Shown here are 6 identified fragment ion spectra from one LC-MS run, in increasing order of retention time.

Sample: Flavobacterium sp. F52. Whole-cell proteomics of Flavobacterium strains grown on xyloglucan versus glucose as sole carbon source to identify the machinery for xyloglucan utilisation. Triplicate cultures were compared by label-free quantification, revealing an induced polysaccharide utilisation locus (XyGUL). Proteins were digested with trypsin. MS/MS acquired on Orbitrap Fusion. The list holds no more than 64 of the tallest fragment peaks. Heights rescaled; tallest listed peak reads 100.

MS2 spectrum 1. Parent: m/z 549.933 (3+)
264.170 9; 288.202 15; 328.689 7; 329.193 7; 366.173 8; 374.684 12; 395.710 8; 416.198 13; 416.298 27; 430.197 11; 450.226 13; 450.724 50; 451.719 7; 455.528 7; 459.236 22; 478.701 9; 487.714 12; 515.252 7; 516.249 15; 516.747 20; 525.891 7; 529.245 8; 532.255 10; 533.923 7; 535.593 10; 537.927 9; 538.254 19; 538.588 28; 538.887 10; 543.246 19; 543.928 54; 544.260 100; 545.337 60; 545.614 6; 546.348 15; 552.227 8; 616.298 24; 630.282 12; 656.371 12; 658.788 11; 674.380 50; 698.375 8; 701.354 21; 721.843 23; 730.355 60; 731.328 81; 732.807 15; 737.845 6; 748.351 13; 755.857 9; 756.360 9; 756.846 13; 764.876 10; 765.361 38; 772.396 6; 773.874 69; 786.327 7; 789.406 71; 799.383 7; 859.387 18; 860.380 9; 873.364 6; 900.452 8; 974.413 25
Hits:
1. TSGRVDDQDEEKIR (99%)
Interpreted peaks: {"544.26": "parent-NH3+++", "731.33": "b7", "789.41": "y6", "773.87": "y13++", "730.36": "y12++", "545.34": "y4", "543.93": "parent-H2O+++", "450.72": "y7-NH3++", "674.38": "y5", "765.36": "y13-NH3++", "416.30": "y3", "974.41": "b9", "616.30": "b6", "721.84": "y12-NH3++", "459.24": "y7++", "516.75": "y8++", "859.39": "b8", "516.25": "y13+++", "288.20": "y2", "450.23": "y7-H2O++", "656.37": "y5-H2O", "487.71": "b9++", "430.20": "b8++", "764.88": "y13-H2O++", "264.17": "y4-H2O++", "478.70": "b9-H2O++", "552.23": "b10++", "328.69": "y5-H2O++"}

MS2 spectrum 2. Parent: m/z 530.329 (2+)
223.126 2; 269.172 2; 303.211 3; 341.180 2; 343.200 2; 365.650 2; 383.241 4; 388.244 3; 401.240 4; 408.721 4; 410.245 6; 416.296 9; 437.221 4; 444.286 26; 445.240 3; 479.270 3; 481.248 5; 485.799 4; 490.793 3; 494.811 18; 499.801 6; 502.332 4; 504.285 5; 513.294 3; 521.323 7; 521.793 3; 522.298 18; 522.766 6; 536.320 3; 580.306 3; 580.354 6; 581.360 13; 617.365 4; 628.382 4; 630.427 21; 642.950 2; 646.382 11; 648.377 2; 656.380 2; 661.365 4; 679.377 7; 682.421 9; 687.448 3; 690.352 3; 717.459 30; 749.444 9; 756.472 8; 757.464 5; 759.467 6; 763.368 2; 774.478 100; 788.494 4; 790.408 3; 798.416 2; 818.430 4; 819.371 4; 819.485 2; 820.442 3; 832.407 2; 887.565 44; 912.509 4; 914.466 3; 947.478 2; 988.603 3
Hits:
1. ATLGSTIIRK (99%)
Interpreted peaks: {"774.48": "y7", "887.57": "y8", "717.46": "y6", "444.29": "y8++", "630.43": "y5", "494.81": "y9++", "416.30": "y3", "756.47": "y7-H2O", "521.32": "parent-H2O++", "757.46": "y7-NH3", "485.80": "y9-H2O++", "988.60": "y9", "303.21": "y2", "343.20": "b4"}

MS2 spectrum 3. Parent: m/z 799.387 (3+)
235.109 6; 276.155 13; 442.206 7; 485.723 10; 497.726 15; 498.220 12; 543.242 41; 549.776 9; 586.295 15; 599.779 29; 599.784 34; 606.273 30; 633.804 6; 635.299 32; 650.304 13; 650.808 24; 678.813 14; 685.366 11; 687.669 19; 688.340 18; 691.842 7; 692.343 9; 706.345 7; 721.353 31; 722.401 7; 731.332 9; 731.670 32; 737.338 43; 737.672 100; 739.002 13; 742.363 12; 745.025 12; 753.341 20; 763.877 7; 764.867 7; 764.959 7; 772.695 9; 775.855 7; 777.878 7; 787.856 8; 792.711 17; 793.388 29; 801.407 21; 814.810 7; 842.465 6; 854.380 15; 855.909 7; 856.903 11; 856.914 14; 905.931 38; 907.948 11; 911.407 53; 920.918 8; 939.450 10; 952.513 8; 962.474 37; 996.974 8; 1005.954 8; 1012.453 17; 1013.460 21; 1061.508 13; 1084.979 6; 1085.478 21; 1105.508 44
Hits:
1. YATHLVYMTNANRVDELEEK (90%)
Interpreted peaks: {"905.93": "y15++", "962.47": "y16++", "721.35": "y18+++", "793.39": "parent-H2O+++", "687.67": "y17+++", "586.30": "b5", "650.30": "y11-NH3++", "276.16": "y2", "685.37": "b6", "235.11": "b2"}

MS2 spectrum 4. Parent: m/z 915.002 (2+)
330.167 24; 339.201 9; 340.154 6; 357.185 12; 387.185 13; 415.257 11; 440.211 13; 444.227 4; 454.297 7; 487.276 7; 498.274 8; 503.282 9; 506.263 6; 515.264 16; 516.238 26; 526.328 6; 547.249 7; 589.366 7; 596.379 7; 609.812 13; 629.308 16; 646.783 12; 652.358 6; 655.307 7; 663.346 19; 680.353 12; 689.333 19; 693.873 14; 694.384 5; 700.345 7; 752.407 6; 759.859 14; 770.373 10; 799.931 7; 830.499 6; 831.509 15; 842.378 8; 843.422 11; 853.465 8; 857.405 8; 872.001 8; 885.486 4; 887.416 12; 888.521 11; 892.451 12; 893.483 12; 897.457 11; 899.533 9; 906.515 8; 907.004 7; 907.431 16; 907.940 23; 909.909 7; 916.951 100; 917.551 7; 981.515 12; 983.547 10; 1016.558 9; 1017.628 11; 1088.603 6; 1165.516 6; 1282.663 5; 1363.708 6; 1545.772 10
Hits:
1. SELIDAIAADAGITKAAAK (90%)
Interpreted peaks: {"330.17": "b3", "629.31": "b6", "693.87": "y15++", "1016.56": "y11", "589.37": "y6", "830.50": "y9"}

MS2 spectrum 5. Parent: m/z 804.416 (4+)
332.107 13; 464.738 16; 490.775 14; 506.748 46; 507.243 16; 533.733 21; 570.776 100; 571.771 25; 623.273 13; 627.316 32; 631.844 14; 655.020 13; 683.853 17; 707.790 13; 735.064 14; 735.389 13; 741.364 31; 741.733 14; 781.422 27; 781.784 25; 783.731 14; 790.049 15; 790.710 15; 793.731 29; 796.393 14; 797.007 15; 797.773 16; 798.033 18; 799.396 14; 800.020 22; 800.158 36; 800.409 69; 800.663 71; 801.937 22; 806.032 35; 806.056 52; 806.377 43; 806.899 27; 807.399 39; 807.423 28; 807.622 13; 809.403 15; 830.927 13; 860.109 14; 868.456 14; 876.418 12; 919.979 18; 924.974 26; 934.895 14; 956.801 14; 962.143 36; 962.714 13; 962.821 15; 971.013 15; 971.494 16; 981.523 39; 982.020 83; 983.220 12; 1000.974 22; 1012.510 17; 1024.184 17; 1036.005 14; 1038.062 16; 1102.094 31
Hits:
1. FRLDEVDHQILDMLIDNTRVPFTDIAK (90%)
Interpreted peaks: {"570.78": "b9++", "982.02": "y17++ iso1", "800.66": "parent-NH3++++ iso2", "800.41": "parent-NH3++++ iso1", "506.75": "b8++", "807.40": "b13++ iso1", "981.52": "y17++", "962.14": "b24+++", "800.16": "parent-NH3++++", "627.32": "b10++", "1102.09": "y19++", "741.36": "b12++", "806.90": "b13++", "924.97": "y16++", "801.94": "y14++", "919.98": "b15++", "683.85": "b11++", "1038.06": "y18++", "735.06": "y19+++"}

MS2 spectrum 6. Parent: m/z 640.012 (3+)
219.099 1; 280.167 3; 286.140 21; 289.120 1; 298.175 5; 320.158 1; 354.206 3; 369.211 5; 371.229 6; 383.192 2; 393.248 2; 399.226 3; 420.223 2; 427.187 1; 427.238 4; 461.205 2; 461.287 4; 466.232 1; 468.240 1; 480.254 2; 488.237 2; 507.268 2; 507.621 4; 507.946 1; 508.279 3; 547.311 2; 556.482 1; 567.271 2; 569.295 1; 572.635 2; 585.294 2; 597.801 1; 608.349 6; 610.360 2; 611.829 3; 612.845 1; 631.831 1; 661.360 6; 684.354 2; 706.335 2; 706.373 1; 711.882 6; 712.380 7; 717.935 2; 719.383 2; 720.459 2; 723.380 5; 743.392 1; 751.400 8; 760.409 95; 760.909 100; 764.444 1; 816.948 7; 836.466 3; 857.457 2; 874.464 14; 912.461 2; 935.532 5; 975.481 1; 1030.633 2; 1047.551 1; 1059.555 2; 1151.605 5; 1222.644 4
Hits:
1. GLDLPTVASEVLDFWKK (99%)
Interpreted peaks: {"760.91": "y13++ iso1", "760.41": "y13++", "286.14": "b3", "874.46": "y15++", "751.40": "y13-H2O++", "816.95": "y14++", "712.38": "y12++ iso1", "608.35": "y4", "661.36": "y11++", "711.88": "y12++", "371.23": "a4", "935.53": "y7", "369.21": "internal-PTVA", "298.18": "internal-PTV", "1151.61": "y9", "723.38": "y5", "461.29": "y3", "1222.64": "y10", "611.83": "y10++", "836.47": "y6", "280.17": "internal-PTV-H2O", "399.23": "b4", "1047.55": "y8-NH3"}